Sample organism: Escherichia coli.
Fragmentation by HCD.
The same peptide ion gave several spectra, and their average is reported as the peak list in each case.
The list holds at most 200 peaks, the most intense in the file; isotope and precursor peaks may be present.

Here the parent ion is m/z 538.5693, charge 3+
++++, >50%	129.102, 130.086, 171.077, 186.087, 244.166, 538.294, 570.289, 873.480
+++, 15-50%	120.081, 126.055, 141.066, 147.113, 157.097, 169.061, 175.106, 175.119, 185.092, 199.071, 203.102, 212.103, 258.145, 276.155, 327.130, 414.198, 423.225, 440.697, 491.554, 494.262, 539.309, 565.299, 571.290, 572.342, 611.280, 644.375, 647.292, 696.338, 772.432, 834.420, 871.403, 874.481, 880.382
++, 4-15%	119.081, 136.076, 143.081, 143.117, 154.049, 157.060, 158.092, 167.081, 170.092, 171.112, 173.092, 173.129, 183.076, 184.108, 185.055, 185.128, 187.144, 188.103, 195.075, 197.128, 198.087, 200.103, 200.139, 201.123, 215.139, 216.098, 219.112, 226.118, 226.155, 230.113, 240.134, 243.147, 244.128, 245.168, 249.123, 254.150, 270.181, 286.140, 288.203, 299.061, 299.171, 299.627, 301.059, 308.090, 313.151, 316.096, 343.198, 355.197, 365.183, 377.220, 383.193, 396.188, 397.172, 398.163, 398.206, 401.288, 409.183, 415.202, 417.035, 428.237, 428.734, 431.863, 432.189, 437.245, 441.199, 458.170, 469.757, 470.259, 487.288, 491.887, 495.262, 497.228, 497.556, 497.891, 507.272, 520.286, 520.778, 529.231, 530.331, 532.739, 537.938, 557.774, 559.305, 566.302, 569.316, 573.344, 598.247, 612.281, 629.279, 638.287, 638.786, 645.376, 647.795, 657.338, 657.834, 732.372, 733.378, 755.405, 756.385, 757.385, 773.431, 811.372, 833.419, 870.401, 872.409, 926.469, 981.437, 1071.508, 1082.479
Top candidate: QSPNTM[Carbamidomethyl]SDMAAFEK 0.95
PTMs: carbamidomethylation on M6; Formula: C66H104N18O25S2; Calculated monoisotopic mass: 1612.6861 Da; Backbone bonds with an ion: 9 of 13; Taxon: Escherichia coli; Stretches of unproven order: Q1-S2, N4-S7
Labelled peaks:
imm(F): 120.08
y1-H2O: 129.10
y1-NH3: 130.09
y1: 147.11
a2: 188.10
b2-H2O: 198.09
b2-NH3: 199.07
b2: 216.10
y2-H2O: 258.15
y2: 276.16
b3: 313.15
b4-H2O: 409.18
y3: 423.23
y8-H2O²⁺: 440.70
y8-H2O²⁺ isotope: 441.20
y4: 494.26
y4 isotope: 495.26
y5: 565.30
y5 isotope: 566.30
y6: 696.34
y7: 811.37
y8-H2O: 880.38